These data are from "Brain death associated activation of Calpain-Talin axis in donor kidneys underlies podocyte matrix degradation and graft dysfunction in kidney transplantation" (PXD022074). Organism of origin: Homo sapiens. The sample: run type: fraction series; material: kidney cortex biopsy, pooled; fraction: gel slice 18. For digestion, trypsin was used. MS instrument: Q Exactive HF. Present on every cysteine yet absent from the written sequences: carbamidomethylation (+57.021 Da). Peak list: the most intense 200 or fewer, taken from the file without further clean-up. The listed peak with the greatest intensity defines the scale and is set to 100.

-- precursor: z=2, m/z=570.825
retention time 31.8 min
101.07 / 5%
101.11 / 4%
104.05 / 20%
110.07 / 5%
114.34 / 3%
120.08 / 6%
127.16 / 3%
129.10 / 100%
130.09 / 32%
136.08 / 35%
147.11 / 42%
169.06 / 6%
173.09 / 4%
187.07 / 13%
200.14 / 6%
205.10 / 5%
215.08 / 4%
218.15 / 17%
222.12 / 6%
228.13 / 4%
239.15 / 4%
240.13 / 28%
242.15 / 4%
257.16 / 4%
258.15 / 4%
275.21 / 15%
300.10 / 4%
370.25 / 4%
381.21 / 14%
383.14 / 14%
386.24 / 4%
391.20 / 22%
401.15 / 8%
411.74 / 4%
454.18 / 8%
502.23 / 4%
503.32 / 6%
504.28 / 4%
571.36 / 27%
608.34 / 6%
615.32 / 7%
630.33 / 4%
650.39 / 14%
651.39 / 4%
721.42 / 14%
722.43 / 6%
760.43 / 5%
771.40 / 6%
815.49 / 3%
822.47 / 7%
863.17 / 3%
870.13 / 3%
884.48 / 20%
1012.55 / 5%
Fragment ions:
| m/z | ion |
|---|---|
| 147.11 | y1 |
| 218.15 | y2 |
| 381.21 | y3 |
| 608.34 | y5 |
| 771.40 | y6 |
| 884.48 | y7 |
| 1012.55 | y8 |
| 257.16 | b2 |
| 370.25 | b3 |
| 760.43 | b6 |
| 129.10 | y1-H2O |
| 130.09 | y1-NH3 |
| 200.14 | y2-H2O |
| 239.15 | b2-H2O |
| 240.13 | b2-NH3 |
| 630.33 | b5-NH3 |
| 101.11 | a1 |
| 228.13 | internal-NI |
| 242.15 | internal-QL |
| 391.20 | internal-LYN |
| 504.28 | internal-LYNI |
| 101.07 | Q immonium |
| 136.08 | Y immonium |
Interpretation: KQLYNIYAK, probability 99%
Elemental formula: C54H85N13O14 | Monoisotopic mass: 1139.6339 Da | Cleavages seen: 7 of 8 | Source protein: ATP-dependent Clp protease proteolytic subunit, mitochondrial (CLPP, Q16740) | Species: Homo sapiens | Residues the ladder does not order: N5-I6